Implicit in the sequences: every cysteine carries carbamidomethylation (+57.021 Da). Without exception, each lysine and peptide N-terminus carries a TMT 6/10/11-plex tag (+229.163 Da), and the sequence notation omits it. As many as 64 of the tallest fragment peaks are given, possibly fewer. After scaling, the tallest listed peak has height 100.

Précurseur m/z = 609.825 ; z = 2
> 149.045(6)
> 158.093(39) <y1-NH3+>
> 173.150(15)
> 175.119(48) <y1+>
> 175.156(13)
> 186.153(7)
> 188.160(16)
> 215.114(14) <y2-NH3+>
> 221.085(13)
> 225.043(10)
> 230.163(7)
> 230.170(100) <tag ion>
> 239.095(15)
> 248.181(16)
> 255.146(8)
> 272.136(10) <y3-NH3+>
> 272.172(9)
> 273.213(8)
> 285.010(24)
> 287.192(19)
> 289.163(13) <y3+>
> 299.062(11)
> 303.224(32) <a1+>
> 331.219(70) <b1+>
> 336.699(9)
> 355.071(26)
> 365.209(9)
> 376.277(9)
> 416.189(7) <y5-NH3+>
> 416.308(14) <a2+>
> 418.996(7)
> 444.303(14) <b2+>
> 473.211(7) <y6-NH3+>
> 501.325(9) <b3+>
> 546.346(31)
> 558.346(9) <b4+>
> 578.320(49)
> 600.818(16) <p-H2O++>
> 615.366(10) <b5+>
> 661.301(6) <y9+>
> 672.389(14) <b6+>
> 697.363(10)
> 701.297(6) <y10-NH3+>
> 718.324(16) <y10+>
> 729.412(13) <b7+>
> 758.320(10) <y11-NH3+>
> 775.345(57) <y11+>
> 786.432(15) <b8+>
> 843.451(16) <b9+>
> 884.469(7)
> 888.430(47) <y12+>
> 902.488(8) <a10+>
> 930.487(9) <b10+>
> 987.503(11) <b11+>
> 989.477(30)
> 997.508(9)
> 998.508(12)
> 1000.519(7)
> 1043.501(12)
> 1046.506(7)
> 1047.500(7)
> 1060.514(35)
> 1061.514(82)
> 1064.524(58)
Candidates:
#1 TLGGGGGGGSGGR [0.99]
Mods: only the fixed ones
Molecular formula: C45[13C]4H84N17[15N]O18
Calculated monoisotopic mass: 1217.6316 Da
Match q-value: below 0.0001
Source protein: SRC kinase signaling inhibitor 1 (Srcin1, Q9QWI6)
Residues: 64-76
Taxon: Mus musculus
Observed mass: 1217.635 Da
Residues whose order the peaks leave open: none

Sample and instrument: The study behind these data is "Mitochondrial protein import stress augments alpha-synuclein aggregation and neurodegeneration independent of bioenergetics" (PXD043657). Source organism: Mus musculus. Experimental condition: material: spinal cord, Triton X-100 insoluble fraction; extract: 0.5% Triton X-100 insoluble fraction. The protease here was trypsin. Tandem mass spectra were obtained on Orbitrap Fusion Lumos.